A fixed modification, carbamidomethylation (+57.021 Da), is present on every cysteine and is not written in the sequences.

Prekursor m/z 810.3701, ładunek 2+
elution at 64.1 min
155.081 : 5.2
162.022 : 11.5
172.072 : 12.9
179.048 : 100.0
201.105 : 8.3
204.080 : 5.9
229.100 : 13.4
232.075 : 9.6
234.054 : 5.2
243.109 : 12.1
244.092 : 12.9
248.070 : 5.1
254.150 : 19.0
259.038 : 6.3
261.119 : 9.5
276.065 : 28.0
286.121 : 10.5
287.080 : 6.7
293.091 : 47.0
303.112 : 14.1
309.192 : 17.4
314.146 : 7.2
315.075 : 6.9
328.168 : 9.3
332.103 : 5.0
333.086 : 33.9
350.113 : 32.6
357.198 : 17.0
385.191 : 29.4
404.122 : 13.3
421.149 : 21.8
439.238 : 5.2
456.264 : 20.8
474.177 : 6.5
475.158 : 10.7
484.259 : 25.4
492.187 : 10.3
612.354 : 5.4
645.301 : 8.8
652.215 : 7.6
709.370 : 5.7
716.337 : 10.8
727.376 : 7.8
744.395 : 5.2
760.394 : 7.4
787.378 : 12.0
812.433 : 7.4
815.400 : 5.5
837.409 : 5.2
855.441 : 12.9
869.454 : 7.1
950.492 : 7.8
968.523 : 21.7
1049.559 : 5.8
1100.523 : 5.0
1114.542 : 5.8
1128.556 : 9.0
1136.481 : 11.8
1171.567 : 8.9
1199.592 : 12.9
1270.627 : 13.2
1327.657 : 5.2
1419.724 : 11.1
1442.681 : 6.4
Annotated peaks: 179.048 (y1) | 293.091 (y2) | 333.086 (y3-NH3) | 350.113 (y3) | 385.191 (b4) | 276.065 (y2-NH3) | 484.259 (b5) | 421.149 (y4) | 968.523 (b9) | 456.264 (a5) | 254.150 (b3) | 357.198 (a4) | 303.112 (int CAA) | 229.100 (int PM) | 404.122 (y4-NH3) | 1270.627 (b12) | 172.072 (int GN) | 1199.592 (b11) | 855.441 (b8) | 244.092 (int DQ) | 243.109 (int AGN) | 1136.481 (y10) | 475.158 (y5-NH3) | 286.121 (int GPM) | 492.187 (y5) | 232.075 (int CA) | 328.168 (int PMV) | 1128.556 (b10) | 201.105 (int PM-CO) | 727.376 (b7) | 652.215 (y6) | 314.146 (int AAGN) | 204.080 (int CA-CO) | 709.370 (b7-H2O) | 612.354 (b6) | 1327.657 (b13) | 155.081 (int GP) | 332.103 (y3-H2O)
Proposed peptide: VGPMVKDQLCAAGNC, 99%
Mods: only the fixed ones
Calculated monoisotopic mass: 1618.7266 Da
Error: -0.6 ppm
Intensity explained: 76%
Protein's organism: Ruegeria pomeroyi
Precursor neutral mass: 1618.726 Da
Residues the ladder does not order: V1-P3

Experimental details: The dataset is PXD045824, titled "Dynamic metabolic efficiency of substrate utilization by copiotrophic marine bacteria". Organisms in this study: Alteromonas macleodii and Ruegeria pomeroyi DSS-3. Experimental condition: strain: DSS-3; material: cells; medium: glucose + acetate. The peptides result from digestion with trypsin. These spectra were measured on Orbitrap Fusion.